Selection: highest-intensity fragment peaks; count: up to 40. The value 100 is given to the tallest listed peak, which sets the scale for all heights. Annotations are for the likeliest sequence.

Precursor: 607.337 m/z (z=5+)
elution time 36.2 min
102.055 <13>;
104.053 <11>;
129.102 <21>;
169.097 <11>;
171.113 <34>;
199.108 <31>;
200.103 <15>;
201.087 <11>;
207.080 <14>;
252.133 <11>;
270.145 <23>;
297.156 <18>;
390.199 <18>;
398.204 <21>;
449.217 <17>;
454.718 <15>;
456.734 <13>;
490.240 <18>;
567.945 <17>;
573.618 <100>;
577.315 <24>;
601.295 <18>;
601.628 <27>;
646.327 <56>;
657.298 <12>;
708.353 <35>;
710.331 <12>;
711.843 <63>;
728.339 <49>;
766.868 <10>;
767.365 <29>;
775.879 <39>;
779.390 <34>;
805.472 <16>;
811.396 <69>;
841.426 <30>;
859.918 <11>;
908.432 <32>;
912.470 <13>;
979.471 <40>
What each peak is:
m/z 805.472: y7
m/z 104.053: M immonium
ID: MKAAPINPADINFVQGVYGLKPVLPHSR
Confidence: tentative, 50%
Neutral mass: 3031.649 Da
Likely interfering peptide: TPAQMGAALAEAMKNKGM [z=3] - b2 199.108, y2 207.080, b3 270.145, b4 398.204, y4 449.217, y5 577.315, b7 657.298, y6 708.353, b8 728.339, y7 779.390, b9 841.426, y8 908.432, y9 979.471

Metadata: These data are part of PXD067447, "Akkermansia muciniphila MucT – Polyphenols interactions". The sample was sourced from Akkermansia muciniphila ATCC BAA-835. Experimental condition: strain: MucT (ATCC BAA-835); material: cells; medium: basal medium; treatment: vehicle control; time: 21 h. Digested with trypsin. The measurements used Orbitrap Exploris 480 as the mass spectrometer and HCD for fragmentation.